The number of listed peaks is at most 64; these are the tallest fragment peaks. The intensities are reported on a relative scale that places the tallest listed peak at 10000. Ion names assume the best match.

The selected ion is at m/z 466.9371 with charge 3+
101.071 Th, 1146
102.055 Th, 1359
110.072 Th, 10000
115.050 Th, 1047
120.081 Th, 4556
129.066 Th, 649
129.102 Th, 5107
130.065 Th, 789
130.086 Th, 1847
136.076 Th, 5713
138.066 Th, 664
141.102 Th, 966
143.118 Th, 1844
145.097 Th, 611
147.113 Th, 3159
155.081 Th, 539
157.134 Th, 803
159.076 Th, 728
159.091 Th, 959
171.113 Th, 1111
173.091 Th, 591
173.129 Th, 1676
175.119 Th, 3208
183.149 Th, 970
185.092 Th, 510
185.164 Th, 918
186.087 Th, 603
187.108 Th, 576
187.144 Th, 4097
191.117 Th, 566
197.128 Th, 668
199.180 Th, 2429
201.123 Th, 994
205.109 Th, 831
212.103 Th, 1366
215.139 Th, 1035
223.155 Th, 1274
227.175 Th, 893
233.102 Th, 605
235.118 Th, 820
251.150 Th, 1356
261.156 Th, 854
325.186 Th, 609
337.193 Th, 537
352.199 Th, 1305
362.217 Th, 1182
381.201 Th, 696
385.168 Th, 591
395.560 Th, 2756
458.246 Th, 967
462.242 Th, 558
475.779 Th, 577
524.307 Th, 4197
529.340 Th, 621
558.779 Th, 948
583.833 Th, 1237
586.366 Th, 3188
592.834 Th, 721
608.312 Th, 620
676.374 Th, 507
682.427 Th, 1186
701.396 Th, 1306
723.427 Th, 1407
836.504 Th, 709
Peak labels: [(175.119, "y1"), (529.340, "y5"), (586.366, "y6"), (723.427, "y7"), (362.217, "y7^2+"), (836.504, "y8"), (475.779, "y9^2+"), (524.307, "y10^2+"), (592.834, "y11^2+"), (395.560, "y11^3+"), (215.139, "b2"), (352.199, "b3"), (676.374, "b6"), (197.128, "b2-H2O"), (187.144, "a2"), (325.186, "int. PNI"), (462.242, "int. LHPN"), (110.072, "H immonium")]
Possible sequences:
1. TLHPNIHGGILAR, probability 0.99
Mods: none; Elemental formula: C62H103N21O16; Calculated mass: 1397.7892 Da; Precursor error: +0.2 ppm; Intensity explained: 39%; Cleavages seen: 8 of 12

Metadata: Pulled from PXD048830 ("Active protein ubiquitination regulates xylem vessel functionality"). The analysed material came from Arabidopsis thaliana. Conditions of this sample: material: seedling; treatment: dexamethasone (DEX); dose: 10 uM; time: 6 h; medium: Murashige and Skoog medium; extract: ubiquitin remnant (K-ε-GG) peptide immunoprecipitation. Peptides were produced with trypsin as the protease. MS instrument: Q Exactive Plus | fragmentation: HCD.